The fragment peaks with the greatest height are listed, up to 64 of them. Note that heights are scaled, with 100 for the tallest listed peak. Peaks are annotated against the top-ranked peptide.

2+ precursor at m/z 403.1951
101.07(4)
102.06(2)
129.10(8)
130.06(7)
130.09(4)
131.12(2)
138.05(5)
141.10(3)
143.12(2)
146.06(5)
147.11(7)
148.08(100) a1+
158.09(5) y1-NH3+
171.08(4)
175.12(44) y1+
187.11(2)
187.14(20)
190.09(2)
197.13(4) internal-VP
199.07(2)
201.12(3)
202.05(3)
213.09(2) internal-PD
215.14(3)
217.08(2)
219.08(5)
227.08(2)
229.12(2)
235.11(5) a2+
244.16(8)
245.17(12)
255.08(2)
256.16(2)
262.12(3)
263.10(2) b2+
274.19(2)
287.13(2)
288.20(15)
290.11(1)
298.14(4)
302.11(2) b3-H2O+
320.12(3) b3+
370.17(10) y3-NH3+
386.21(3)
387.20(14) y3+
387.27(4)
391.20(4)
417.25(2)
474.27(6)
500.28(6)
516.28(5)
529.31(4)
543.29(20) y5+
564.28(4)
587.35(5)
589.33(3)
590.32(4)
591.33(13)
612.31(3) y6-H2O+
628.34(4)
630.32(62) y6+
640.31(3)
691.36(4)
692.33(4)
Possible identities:
1. [Formyl]-FSGVPDR [0.90]
PTMs: formylation on the N-terminus
Calculated mass: 804.3766 Da
Order not fixed by the main ion series: P5-D6

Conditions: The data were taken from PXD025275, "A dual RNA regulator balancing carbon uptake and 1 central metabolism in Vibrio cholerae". In terms of species, the sample is from Vibrio cholerae O1 biovar El Tor str. N16961. The digest was prepared with trypsin. Instrument used: Q Exactive Plus. Fragmentation used: HCD.